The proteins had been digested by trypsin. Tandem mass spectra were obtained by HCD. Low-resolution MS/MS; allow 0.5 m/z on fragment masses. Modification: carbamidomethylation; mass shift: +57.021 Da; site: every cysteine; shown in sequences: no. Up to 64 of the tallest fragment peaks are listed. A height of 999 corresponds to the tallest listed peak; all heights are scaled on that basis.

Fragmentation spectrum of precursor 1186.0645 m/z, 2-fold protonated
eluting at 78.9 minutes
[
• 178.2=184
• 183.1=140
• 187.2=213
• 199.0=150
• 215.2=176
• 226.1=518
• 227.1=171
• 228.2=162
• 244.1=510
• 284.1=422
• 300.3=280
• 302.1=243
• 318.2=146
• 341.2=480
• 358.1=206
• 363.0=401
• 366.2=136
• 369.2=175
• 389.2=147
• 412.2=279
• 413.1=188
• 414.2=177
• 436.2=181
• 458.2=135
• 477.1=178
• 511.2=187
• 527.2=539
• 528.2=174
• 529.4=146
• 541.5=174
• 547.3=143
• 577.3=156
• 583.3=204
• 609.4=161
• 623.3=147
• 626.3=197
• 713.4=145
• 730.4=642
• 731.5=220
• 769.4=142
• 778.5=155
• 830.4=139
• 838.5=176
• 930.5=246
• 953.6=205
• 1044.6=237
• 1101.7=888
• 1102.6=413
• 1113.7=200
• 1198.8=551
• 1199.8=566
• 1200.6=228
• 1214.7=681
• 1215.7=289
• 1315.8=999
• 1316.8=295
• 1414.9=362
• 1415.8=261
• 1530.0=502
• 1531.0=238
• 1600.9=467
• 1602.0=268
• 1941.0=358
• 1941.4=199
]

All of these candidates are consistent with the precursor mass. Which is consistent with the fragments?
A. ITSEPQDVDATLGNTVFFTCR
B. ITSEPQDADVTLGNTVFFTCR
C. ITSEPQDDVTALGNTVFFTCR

Which one? B, ITSEPQDADVTLGNTVFFTCR.

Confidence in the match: 0.99
Identified fragments: 436.2 y3; 583.3 y4; 730.4 y5; 930.5 y7; 1044.6 y8; 1101.7 y9; 1214.7 y10; 1315.8 y11; 1414.9 y12; 1530.0 y13; 1600.9 y14; 1941.0 y17; 215.2 b2; 302.1 b3; 318.2 y2-NH3; 713.4 y5-NH3; 284.1 b3-H2O; 187.2 a2; 731.5 y5 iso1; 1102.6 y9 iso1; 1215.7 y10 iso1; 1316.8 y11 iso1; 1415.8 y12 iso1; 1531.0 y13 iso1; 1602.0 y14 iso1